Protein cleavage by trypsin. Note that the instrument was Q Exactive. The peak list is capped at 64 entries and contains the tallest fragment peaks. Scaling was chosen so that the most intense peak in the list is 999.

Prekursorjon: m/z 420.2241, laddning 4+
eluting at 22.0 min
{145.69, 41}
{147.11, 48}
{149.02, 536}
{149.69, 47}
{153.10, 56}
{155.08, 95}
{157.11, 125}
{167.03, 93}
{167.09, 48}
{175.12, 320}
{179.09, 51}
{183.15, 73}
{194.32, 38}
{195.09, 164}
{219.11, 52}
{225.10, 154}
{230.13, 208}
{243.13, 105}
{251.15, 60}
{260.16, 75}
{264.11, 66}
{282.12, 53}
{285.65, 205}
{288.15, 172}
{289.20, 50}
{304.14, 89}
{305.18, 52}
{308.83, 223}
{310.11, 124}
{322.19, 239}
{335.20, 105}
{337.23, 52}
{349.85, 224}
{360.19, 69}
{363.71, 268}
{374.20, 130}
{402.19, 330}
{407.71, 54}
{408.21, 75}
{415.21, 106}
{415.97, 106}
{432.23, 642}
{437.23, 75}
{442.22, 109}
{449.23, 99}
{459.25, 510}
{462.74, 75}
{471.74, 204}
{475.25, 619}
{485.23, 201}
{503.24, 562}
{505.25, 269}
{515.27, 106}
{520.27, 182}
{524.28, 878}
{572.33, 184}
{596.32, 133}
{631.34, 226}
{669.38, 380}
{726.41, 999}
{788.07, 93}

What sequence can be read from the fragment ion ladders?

The precursor is at m/z 420.2241, its charge is 4+, and its neutral mass is 1676.867 Da.

y series from the C-terminal end, starting value H2O + H+ (19.018):
y1 175.12: +156.10 = R
y2 322.19: +147.07 = F
y3 459.25: +137.06 = H
y4 572.33: +113.08 = L/I
y5 669.38: +97.05 = P
y6 726.41: +57.03 = G
End of the y ladder to MH+: 951.46 = an unresolved gap

Beginning at a proton (1.007), read the b ions from the N-terminus:
b2 288.15: +287.14 = a gap consistent with M + R, or T + W
b3 402.19: +114.04 = N
b4 503.24: +101.05 = T
b5 631.34: +128.10 = K

Between the cleavages of b 631.34 and y 726.41, by the precursor mass: 321.13 = an unresolved gap

These steps get as far as [287.14 Da]NTK[321.13 Da]GPLHFR, leaving the gaps open. Leu and Ile weigh the same, so both are written L.

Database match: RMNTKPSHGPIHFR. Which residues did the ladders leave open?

RM accounts for the 287.14 gap (calc. 287.142).
PSH accounts for the 321.13 gap (calc. 321.144).
The whole peptide comes to 1676.868 Da, against 1676.867 measured.

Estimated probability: 99%
Fragment ions: y1 (175.12), y2 (322.19), y3 (459.25), y4 (572.33), y5 (669.38), y5^2 (335.20), y6 (726.41), y6^2 (363.71), y7^2 (432.23), y9^2 (524.28), y9^3 (349.85), b2 (288.15), b3 (402.19), b4 (503.24), b5 (631.34), b7^2 (408.21), b9^2 (505.25), y3-NH3 (442.22), y9-H2O^2 (515.27), b4-H2O (485.23), a2 (260.16), a3 (374.20), a4 (475.25), int. GP (155.08), int. HG-CO (167.09), int. HG (195.09), int. SH (225.10), int. IH (251.15), int. SHG-H2O (264.11), int. SHG (282.12)